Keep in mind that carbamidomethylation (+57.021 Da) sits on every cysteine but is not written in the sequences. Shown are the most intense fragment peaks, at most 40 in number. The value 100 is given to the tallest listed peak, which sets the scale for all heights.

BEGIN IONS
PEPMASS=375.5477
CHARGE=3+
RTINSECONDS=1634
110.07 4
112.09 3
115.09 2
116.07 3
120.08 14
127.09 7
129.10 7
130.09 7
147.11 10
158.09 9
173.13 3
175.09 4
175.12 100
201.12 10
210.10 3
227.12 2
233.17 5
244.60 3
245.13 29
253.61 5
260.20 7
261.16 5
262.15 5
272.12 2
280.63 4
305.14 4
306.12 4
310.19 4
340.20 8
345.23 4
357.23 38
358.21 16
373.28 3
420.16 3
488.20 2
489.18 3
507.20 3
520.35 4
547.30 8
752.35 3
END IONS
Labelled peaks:
110.07,imm H
120.08,imm F
129.10,y1-H2O
130.09,y1-NH3
147.11,y1
158.09,a2
210.10,b4-H2O(2+)
244.60,b5-H2O(2+)
253.61,b5(2+)
260.20,y2
305.14,b3-H2O
306.12,b3-NH3
373.28,y3
420.16,b4-NH3
488.20,b5-H2O
489.18,b5-NH3
520.35,y4
752.35,b7
Match: QGHNS(-18.01)VFLIK
Est. probability: 0.90
PTMs: dehydration on S5 | Cleavages seen: 5 of 9 | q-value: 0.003 | From protein: Hemopexin (HPX, P02790) | Residues: 103-112 | Species: Homo sapiens

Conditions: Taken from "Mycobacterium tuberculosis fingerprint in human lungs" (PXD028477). Organisms in this study: Homo sapiens and Mycobacterium tuberculosis H37Rv. The sample: material: exhaled breath condensate; extract: total protein, trypsin digest. Protease: trypsin. For these measurements the instrument was Q Exactive HF-X.